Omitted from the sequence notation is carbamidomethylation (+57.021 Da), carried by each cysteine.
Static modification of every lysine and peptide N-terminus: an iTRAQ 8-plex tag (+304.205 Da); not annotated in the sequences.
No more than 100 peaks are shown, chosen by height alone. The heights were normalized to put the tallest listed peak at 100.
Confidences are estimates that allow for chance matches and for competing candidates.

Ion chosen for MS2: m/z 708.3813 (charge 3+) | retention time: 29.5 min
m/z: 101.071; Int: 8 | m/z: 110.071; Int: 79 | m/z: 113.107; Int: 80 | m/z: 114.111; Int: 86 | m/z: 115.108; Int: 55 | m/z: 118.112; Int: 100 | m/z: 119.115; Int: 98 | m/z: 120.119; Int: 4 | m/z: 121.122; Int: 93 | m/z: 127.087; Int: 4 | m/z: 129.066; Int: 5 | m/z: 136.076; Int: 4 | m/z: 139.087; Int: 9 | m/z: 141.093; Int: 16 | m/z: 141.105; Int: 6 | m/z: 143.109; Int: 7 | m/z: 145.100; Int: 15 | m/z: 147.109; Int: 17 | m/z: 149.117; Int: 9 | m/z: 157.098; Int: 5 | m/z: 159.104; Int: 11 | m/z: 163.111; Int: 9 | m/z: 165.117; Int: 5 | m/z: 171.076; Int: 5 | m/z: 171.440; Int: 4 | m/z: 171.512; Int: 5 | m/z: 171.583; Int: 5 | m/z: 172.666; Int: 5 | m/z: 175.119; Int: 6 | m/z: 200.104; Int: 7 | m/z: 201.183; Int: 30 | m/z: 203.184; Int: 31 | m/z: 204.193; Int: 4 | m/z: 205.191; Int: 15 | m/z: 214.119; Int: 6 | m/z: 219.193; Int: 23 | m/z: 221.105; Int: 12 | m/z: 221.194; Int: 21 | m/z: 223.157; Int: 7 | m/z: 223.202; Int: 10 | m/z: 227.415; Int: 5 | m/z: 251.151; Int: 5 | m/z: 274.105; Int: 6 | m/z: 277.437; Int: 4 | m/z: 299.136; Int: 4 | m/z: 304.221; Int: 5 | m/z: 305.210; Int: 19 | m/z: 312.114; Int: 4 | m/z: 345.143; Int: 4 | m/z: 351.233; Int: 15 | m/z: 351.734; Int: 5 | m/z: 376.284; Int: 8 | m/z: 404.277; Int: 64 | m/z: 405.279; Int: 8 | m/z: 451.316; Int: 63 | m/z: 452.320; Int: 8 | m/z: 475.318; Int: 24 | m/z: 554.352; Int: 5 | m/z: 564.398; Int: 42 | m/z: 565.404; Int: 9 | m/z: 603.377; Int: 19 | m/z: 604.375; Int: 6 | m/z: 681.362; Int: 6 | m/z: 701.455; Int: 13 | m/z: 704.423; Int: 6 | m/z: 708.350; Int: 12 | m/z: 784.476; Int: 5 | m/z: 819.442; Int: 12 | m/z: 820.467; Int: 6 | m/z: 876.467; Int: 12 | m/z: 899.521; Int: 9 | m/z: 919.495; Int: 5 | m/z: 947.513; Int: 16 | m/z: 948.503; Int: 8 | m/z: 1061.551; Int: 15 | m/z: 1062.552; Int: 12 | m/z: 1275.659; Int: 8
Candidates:
- VAQTDGANVDM(+15.99)HLK (99%)
Chemical formula: C76[13C]14H151N25[15N]2O29S | Monoisotopic mass: 2122.1302 Da | Error: -3.8 ppm | Intensity explained: 73% | Bond coverage: 12 of 13 | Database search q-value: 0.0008 | Protein: Gap junction protein (GJA1, A0A452DQ32) | Species: Capra hircus | Neutral mass: 2122.122 Da | Order not shown by the fragments: V9-D10
Explained peaks: 101.071 is imm. Q | 110.071 is imm. H | 113.107 is reporter | 114.111 is reporter | 115.108 is reporter | 118.112 is reporter | 119.115 is reporter | 120.119 is reporter | 121.122 is reporter | 129.066 is internal-GA | 200.104 is internal-AQ | 214.119 is internal-NV | 251.151 is internal-HL | 274.105 is internal-TDG | 305.210 is tag ion | 351.233 is y3^2 | 351.734 is y3^2 13C | 376.284 is a1 | 404.277 is b1 | 405.279 is b1 13C | 451.316 is y1 | 452.320 is y1 13C | 475.318 is b2 | 564.398 is y2 | 565.404 is y2 13C | 603.377 is b3 | 604.375 is b3 13C | 701.455 is y3 | 704.423 is b4 | 819.442 is b5 | 876.467 is b6 | 899.521 is y5-CH4SO | 947.513 is b7 | 1061.551 is b8 | 1062.552 is b8 13C | 1275.659 is b10

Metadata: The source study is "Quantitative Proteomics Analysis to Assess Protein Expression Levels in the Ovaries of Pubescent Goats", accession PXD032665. Sample source (organism): Capra hircus. Recorded for this sample: strain: Anhui white goat; material: ovary; itraq mix: prepubertal and pubertal ovaries. Enzyme used for proteolysis: trypsin. MS instrument: Q Exactive HF.